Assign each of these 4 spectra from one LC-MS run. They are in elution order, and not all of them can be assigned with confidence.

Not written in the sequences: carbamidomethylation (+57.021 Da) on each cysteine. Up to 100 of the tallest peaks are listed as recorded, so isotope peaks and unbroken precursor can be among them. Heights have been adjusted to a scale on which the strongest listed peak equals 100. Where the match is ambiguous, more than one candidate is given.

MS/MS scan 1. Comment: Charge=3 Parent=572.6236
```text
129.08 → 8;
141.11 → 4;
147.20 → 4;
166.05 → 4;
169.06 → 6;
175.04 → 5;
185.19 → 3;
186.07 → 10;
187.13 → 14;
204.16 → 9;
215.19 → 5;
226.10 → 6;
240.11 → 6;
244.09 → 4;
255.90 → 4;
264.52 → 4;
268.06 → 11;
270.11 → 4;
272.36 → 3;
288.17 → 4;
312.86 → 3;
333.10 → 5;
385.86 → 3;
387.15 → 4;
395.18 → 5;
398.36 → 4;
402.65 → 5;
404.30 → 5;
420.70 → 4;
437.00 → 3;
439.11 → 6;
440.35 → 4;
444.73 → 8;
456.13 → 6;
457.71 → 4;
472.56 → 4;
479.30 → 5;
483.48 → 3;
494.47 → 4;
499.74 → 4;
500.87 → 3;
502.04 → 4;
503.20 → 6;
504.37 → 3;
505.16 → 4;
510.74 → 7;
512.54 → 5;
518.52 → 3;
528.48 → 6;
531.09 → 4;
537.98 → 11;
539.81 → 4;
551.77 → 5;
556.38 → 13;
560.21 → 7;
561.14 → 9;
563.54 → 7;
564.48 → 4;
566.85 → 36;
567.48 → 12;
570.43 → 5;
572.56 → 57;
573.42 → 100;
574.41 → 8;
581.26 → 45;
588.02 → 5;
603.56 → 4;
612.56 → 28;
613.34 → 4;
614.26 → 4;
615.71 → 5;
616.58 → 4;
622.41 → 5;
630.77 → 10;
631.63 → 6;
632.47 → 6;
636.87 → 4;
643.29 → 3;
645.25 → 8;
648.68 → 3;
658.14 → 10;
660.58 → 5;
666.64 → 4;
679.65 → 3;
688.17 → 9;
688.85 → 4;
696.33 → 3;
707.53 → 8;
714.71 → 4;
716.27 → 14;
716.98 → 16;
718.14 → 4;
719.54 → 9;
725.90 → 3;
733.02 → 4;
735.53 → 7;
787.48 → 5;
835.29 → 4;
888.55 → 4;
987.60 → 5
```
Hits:
* QGVGNVTGN[+0.9840]DKLQAEGK, probability 85%
* Q[+0.9840]GVGNVTGNDKLQAEGK, probability 10%
The site of the modification is ambiguous.
Modifications: deamidation on N9 | Explained intensity: 25% | Cleavages seen: 11 of 16 | Taxon: Methylorubrum extorquens
Explained peaks (top candidate):
y11²⁺: 581.26
prec-H2O³⁺: 566.85
y2-NH3: 187.13
y14²⁺: 716.27
y12²⁺: 630.77
b2 or y2-H2O: 186.07
y2: 204.16
y13²⁺: 688.17
y8²⁺: 444.73
y6: 645.25
b2-NH3: 169.06
b5: 456.13
y4: 404.30
y3: 333.10
y8: 888.55
y1: 147.20
y10²⁺: 531.09
b8-NH3: 696.33

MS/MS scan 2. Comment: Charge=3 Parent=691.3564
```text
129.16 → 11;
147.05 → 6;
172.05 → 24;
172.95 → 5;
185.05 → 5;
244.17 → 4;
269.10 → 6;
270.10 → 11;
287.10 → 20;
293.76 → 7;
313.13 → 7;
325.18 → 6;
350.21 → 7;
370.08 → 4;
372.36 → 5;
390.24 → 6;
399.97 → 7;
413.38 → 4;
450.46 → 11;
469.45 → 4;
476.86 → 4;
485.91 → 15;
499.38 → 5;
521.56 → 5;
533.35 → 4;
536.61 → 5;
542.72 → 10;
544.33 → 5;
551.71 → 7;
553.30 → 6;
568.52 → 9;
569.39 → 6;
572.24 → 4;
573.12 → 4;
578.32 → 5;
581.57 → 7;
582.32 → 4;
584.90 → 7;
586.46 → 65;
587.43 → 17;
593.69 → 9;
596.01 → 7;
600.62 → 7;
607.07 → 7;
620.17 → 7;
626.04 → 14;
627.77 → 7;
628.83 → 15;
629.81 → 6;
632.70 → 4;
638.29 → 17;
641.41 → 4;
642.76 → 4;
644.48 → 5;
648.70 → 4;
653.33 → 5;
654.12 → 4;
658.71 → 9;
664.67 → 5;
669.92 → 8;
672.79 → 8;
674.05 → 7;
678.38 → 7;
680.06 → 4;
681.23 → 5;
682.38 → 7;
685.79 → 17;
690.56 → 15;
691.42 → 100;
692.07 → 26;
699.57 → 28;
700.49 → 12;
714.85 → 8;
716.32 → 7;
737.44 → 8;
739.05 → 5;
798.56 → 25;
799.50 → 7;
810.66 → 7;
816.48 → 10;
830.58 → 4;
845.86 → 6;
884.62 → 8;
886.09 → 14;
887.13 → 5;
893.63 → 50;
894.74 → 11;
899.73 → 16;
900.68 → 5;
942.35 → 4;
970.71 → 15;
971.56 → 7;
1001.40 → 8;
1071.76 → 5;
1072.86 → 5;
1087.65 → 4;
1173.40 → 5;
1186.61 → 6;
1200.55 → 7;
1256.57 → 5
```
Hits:
* NGDPSKGETN[+0.9840]TATVLPVKDK, probability 98%
Modifications: deamidation on N10 | Explained intensity: 43% | Cleavages seen: 13 of 19
Explained peaks:
y5: 586.46
y17²⁺: 893.63
y6: 699.57
y7: 798.56
b2: 172.05
b3: 287.10
prec-H2O³⁺: 685.79
y8: 899.73
y9: 970.71
y6 iso1: 700.49
y1-H2O: 129.16
y8²⁺: 450.46
b3-NH3: 270.10
b10: 1001.40
y14²⁺: 737.44
y7²⁺: 399.97
b14-H2O²⁺: 678.38
y7 iso1: 799.50
y5²⁺: 293.76
y9 iso1: 971.56
b11²⁺: 551.71
y1: 147.05
y3: 390.24
b3-H2O: 269.10
y11: 1186.61
y3-H2O: 372.36
b12-H2O²⁺: 578.32
b12: 1173.40
y10²⁺: 536.61
y12²⁺: 644.48
y10: 1071.76
y8 iso1: 900.68
y2-H2O: 244.17
b6-NH3: 582.32

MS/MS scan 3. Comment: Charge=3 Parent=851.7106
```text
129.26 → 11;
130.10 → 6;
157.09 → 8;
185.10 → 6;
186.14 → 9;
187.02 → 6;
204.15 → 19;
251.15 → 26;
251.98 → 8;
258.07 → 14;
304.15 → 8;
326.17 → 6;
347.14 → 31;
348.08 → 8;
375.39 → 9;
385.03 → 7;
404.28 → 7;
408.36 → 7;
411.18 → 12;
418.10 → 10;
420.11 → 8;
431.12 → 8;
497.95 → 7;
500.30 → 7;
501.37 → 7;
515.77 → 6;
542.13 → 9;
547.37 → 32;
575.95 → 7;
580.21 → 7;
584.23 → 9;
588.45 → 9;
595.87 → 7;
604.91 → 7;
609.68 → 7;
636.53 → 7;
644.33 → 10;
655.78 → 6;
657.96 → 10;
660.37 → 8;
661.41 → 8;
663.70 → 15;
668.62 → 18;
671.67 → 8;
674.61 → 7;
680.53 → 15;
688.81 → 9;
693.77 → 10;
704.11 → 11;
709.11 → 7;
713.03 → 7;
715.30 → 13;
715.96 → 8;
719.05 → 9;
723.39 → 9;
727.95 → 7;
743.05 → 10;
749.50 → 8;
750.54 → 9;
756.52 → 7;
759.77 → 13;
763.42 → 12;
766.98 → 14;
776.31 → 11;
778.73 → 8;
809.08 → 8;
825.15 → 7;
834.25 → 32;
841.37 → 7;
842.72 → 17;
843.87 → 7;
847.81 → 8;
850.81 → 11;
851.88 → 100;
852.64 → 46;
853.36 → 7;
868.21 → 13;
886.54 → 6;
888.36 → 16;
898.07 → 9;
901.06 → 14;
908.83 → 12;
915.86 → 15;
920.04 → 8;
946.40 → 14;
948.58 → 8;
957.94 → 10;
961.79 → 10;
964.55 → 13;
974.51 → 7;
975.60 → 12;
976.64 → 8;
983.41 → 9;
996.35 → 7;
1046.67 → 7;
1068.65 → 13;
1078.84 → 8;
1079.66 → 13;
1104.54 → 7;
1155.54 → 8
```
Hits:
* [+43.0058]-TMAAGEHPYGCTGVNSQSDPFVGK, probability 90%
Modifications: carbamylation on the N-terminus | Explained intensity: 21% | Cleavages seen: 13 of 23
Explained peaks:
y5: 547.37
b3: 347.14
y2: 204.15
y13²⁺: 668.62
b18²⁺: 946.40
y9: 964.55
y20²⁺: 1068.65
y18²⁺: 975.60
b4: 418.10
y19³⁺: 693.77
y2-H2O: 186.14
b13²⁺: 688.81
y7²⁺: 375.39
b9-H2O: 983.41
b7-H2O: 723.39
y7: 749.50
b12²⁺: 660.37
b9²⁺: 501.37

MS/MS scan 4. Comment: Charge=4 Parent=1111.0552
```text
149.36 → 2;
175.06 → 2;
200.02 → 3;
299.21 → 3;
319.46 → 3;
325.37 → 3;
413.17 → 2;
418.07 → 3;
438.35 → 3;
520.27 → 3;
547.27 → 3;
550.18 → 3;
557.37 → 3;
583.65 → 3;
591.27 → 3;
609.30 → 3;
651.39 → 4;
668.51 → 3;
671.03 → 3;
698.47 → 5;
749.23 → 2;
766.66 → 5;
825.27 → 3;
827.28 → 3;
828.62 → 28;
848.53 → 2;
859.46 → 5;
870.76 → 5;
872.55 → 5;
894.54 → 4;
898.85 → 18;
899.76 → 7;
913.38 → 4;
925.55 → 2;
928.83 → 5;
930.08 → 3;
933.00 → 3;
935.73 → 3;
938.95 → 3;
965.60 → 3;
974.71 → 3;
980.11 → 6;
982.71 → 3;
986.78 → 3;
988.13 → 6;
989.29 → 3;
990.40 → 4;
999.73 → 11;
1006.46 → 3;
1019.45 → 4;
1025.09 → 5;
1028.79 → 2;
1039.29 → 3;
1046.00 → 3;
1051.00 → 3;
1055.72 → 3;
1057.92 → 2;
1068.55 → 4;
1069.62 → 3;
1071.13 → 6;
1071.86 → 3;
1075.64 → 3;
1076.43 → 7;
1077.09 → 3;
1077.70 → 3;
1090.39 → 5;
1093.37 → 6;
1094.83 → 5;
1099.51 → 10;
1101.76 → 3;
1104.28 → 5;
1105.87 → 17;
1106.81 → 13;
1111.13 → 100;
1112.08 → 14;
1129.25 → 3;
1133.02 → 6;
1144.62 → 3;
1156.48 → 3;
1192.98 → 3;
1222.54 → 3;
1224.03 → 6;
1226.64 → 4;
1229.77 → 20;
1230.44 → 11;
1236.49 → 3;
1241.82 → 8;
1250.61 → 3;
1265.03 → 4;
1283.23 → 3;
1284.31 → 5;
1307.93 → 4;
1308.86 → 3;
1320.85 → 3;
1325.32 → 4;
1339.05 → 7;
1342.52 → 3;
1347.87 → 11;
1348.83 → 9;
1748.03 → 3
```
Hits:
* FDWAAYPDRQPALNTPDPSYHGAVWTEAARPIGPVAYALR as its M+1 isotope, probability 60%
Explained peaks:
y34³⁺: 1229.77
y25³⁺: 898.85
y19²⁺: 999.73
y25²⁺: 1347.87
y23²⁺ or b22-H2O²⁺: 1241.82
b17²⁺: 980.11
y35³⁺: 1284.31
y36³⁺: 1307.93
y20²⁺: 1068.55
b5: 591.27
b29³⁺: 1077.09
b4: 520.27
y17²⁺: 935.73
y1: 175.06

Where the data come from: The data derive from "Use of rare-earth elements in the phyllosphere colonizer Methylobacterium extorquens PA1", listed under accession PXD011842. Sample species: Methylorubrum extorquens PA1. Recorded for this sample: strain: PA1; material: bacterial cells; setting: in planta (Arabidopsis thaliana phyllosphere). Enzyme used for proteolysis: trypsin. Instrument = Orbitrap Fusion; fragmentation = HCD. Fragment tolerance: 0.5 m/z.